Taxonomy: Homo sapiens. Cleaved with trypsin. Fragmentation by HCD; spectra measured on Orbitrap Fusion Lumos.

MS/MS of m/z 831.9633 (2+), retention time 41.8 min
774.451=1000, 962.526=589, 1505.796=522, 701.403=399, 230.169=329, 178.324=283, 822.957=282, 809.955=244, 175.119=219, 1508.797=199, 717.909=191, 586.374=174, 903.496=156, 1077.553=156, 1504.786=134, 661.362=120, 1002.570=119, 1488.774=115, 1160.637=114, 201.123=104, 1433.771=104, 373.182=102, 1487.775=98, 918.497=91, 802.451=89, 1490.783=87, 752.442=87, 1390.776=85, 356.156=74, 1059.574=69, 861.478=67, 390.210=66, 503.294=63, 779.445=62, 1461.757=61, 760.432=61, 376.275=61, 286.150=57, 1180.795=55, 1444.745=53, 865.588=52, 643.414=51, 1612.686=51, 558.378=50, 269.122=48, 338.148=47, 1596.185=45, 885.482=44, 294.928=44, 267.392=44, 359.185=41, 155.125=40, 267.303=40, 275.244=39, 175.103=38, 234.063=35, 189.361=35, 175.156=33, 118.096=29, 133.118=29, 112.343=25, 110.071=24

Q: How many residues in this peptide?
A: The peptide has 13 residues.

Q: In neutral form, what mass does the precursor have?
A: Subtract 1.00728 from the m/z and multiply the result by 2: 1661.912 Da.

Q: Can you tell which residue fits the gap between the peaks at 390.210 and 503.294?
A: Observed difference: 113.084. Matching residue: leucine or isoleucine (L/I). Residue mass: 113.084.

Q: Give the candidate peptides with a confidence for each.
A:
  DIK(+229.16)DTTVGTLSQR | 99%

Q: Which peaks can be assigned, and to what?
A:
ion	m/z
y1 +R	175.119
y3 +SQ	390.210
y4 +L	503.294
y6 +GT	661.362
y7 +V	760.432
y8 +T	861.478
y9 +T	962.526
y10 +D	1077.553
y11++ +K(+229.16)	717.909
y12++ +I	774.451
b3 +DIK(+229.16)	586.374
b4 +D	701.403
b5 +T	802.451
b6 +T	903.496
b7 +V	1002.570
b9 +GT	1160.637
y2-NH3	286.150
y3-NH3	373.182
b6-H2O	885.482
a2	201.123
a3	558.378
precursor-H2O++	822.957
intact tag	230.169

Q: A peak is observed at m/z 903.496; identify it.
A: m/z 903.496 is labelled b6, which refers to the first 6 residues (DIKDTT), charge 1+.

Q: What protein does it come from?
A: 26S proteasome non-ATPase regulatory subunit 7 (PSMD7, P51665), residues 178 to 190.